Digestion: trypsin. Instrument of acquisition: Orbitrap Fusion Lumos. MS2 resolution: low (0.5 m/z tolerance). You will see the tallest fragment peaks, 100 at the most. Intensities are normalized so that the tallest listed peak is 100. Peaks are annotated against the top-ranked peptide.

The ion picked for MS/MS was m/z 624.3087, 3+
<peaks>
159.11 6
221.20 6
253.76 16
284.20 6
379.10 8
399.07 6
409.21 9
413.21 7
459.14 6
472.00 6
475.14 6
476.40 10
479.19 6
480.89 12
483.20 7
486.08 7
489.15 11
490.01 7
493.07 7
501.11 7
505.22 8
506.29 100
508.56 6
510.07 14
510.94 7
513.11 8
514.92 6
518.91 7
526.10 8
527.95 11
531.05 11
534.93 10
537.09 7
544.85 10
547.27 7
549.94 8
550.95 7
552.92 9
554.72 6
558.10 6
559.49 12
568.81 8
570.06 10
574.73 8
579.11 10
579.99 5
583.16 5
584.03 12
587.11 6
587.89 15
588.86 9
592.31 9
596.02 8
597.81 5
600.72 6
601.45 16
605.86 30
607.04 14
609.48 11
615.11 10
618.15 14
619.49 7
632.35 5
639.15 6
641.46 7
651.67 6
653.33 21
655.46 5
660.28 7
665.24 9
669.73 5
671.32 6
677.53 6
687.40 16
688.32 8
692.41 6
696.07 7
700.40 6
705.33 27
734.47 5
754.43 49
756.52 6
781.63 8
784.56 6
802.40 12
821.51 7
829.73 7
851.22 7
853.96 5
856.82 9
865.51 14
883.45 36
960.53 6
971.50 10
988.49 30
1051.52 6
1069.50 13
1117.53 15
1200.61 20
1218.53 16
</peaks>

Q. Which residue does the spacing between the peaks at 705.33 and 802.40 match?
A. Gap 97.07: proline (P), residue mass 97.05.

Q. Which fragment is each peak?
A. 409.21 = y3 +AYR, 506.29 = y4 +P, 253.76 = y4^2+, 653.33 = y5 +F, 754.43 = y6 +T, 883.45 = y7 +E, 1069.50 = y8 +W, 584.03 = y9^2+ +P, 705.33 = b6, 802.40 = b7 +P, 988.49 = b8 +W, 1117.53 = b9 +E, 559.49 = b9^2+, 1218.53 = b10 +T, 1051.52 = y8-18, 687.40 = b6-18, 971.50 = b8-17, 1200.61 = b10-18, 159.11 = imm W

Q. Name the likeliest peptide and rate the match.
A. KFDLNSPWETFPAYR
Probability correct: 99%
Alternatives: n/a

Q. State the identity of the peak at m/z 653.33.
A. Identity of m/z 653.33: y5 - the last 5 residues (FPAYR), charge 1+.

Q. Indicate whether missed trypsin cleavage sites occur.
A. Yes; the enzyme missed 1, after K1.